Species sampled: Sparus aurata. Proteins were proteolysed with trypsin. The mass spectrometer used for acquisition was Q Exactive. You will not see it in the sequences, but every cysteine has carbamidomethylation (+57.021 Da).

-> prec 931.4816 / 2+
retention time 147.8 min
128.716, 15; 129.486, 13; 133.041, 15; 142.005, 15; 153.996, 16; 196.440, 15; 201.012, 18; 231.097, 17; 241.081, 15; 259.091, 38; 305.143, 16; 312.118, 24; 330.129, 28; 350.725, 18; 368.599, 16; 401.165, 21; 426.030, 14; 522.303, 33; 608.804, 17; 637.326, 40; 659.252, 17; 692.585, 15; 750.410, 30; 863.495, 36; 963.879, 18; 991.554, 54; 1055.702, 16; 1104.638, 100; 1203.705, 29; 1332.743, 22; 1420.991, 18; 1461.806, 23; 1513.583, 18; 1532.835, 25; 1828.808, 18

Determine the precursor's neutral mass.
In daltons, 1860.949, from (m/z − 1.00728) × 2.

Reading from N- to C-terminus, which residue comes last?
R, arginine.

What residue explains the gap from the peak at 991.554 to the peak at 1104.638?
With a residue mass of 113.084, leucine or isoleucine (L/I) matches the gap of 113.084.

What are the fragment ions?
{"522.303": "y4+", "637.326": "y5+", "750.410": "y6+", "863.495": "y7+", "991.554": "y8+", "1104.638": "y9+", "1203.705": "y10+", "1332.743": "y11+", "1461.806": "y12+", "1532.835": "y13+", "259.091": "b2+", "330.129": "b3+", "401.165": "b4+", "659.252": "b6+", "241.081": "b2-H2O+", "312.118": "b3-H2O+", "231.097": "a2+"}

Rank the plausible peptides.
EEAAEEVLQILDLYAR (confidence 99%)

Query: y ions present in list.
y4, y5, y6, y7, y8, y9, y10, y11, y12 and y13.

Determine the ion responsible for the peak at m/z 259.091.
m/z 259.091: b2+, the first 2 residues (EE), charge 1+.

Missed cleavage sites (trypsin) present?
None.